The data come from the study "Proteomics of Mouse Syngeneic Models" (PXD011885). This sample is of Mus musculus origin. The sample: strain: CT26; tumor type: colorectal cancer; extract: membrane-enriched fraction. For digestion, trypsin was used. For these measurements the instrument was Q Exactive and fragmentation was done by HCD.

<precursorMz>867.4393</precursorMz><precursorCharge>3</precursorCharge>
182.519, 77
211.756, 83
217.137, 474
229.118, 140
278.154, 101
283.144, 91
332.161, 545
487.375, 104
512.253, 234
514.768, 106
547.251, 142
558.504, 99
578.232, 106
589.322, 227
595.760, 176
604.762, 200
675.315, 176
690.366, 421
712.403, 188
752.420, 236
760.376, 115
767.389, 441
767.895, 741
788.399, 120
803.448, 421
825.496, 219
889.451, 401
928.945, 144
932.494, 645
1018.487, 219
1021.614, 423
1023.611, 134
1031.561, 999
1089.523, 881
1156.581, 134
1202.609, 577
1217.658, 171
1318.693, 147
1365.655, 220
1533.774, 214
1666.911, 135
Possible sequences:
  MIPASQYFSAGETSVVELTAEELK (probable, 90%)
Modified residues: none | Chemical formula: C115H182N26O40S | Calculated mass: 2599.2727 Da | Backbone bonds with an ion: 8 of 23 | Order not shown by the fragments: M1-S9, A10-E12, S14-V15, A20-K24
Fragment assignments: 1031.56 (y(9)), 932.49 (y(8)), 217.14 (a(2)), 690.37 (y(6)), 803.45 (y(7)), 589.32 (y(5)), 1217.66 (y(11)), 1318.69 (y(12)), 547.25 (PASQY internal), 788.40 (y(15)++)